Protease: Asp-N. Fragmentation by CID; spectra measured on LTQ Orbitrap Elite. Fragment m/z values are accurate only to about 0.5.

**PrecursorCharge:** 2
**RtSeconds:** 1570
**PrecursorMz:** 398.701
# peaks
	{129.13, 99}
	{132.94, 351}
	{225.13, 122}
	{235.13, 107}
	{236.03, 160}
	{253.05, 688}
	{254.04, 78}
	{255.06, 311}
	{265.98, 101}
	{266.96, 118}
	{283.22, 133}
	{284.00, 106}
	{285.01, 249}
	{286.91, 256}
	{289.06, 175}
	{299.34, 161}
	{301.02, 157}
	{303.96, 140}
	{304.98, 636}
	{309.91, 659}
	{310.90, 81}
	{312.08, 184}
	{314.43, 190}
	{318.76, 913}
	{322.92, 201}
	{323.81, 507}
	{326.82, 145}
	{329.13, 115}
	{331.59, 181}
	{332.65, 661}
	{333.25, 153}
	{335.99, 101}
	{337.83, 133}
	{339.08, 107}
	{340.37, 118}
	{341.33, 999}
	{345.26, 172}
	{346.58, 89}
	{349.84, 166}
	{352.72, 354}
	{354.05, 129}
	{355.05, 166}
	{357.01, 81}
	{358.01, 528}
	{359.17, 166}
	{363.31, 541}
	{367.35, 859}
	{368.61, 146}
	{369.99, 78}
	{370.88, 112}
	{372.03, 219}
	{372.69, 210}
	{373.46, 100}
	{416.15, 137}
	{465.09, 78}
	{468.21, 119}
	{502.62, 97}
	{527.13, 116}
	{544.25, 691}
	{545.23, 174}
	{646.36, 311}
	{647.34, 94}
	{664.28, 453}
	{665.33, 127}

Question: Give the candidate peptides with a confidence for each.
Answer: DHKSPVN (almost certain)

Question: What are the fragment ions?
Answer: 341.33 [y6++] | 544.25 [y5] | 253.05 [b2] | 664.28 [b6] | 132.94 [y1] | 545.23 [y5 isotope] | 416.15 [y4] | 665.33 [b6 isotope] | 225.13 [a2] | 468.21 [b4] | 329.13 [y3] | 235.13 [b2-H2O]

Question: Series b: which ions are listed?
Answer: b2, b4 and b6.

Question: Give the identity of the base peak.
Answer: m/z 341.33 is labelled y6++, which refers to the last 6 residues (HKSPVN), charge 2+.

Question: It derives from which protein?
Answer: Target of rapamycin complex subunit wat1 (pop3, O74184), residues 122 to 128.